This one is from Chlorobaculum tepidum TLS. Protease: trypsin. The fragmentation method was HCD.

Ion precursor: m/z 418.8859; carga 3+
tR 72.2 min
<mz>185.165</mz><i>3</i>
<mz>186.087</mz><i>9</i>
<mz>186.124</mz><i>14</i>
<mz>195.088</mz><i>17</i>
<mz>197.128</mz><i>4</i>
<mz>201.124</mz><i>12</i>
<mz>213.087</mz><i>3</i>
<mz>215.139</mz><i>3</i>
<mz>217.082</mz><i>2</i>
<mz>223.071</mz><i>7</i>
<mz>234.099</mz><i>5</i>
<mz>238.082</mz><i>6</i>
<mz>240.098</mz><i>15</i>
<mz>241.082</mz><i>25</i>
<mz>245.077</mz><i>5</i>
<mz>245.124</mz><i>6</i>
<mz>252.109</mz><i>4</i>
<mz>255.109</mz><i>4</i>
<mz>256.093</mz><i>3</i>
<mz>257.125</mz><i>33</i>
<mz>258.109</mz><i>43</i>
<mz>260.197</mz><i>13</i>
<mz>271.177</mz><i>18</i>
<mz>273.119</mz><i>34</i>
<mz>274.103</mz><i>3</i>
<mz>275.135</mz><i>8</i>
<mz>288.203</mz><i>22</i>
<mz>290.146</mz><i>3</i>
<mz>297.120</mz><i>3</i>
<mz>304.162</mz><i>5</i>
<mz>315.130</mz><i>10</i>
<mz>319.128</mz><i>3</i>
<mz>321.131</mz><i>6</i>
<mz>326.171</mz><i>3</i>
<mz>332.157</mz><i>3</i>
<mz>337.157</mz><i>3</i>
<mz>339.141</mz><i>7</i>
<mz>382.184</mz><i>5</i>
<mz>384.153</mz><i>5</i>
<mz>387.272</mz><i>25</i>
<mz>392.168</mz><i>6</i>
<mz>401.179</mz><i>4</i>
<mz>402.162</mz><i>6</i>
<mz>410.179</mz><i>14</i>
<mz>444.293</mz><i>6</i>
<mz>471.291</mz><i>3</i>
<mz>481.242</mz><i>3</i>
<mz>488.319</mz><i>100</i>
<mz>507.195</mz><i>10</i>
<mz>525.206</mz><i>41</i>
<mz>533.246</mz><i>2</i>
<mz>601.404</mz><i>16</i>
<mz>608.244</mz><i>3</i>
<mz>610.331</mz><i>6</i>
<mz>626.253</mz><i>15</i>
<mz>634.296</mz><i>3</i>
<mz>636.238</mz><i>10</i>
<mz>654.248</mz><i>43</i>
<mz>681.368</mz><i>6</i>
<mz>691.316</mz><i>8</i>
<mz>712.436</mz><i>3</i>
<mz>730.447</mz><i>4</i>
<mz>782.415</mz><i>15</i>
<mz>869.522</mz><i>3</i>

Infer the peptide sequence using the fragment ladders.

Precursor neutral mass is 1253.636 Da (m/z 418.8859, charge state 3+).

Starting from water plus a proton (19.018), the y series reads from the C-terminus:
y2 288.203: +269.185 = a gap (could be L/I + R, in either order)
y3 387.272: +99.069 = V
y4 488.319: +101.047 = T
y5 601.404: +113.085 = L/I
y6 730.447: +129.043 = E
From the final y ion to the full peptide (MH+): 524.20 = an unresolved gap

Series: b; read from: N-terminus; start: a proton (1.007):
b2 195.088: +194.081 = a gap (could be G + H, in either order)
b3 252.109: +57.021 = G
b4 339.141: +87.032 = S
b5 410.179: +71.038 = A
b6 525.206: +115.027 = D
b7 654.248: +129.042 = E

Reading, N- to C-terminus: [gap 194.081]GSADELTV[gap 269.185] (unresolved stretches are given as masses). Any L could be I.

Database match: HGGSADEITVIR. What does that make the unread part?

194.081: HG, 194.080 by calculation
269.185: IR, 269.185 by calculation
Calculated mass 1253.636 Da; observed 1253.636 Da.

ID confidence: near certain, 99%
Annotation:
  288.203 y2
  387.272 y3
  488.319 y4
  601.404 y5
  730.447 y6
  195.088 b2
  252.109 b3
  339.141 b4
  410.179 b5
  525.206 b6
  654.248 b7
  271.177 y2-NH3
  471.291 y4-NH3
  712.436 y6-H2O
  234.099 b3-H2O
  321.131 b4-H2O
  392.168 b5-H2O
  507.195 b6-H2O
  636.238 b7-H2O
  382.184 a5
  626.253 a7
  197.128 int IT-H2O
  201.124 int TV
  215.139 int IT
  217.082 int DE-CO
  245.077 int DE
  256.093 int SAD-H2O
  273.119 int GGSA
  274.103 int SAD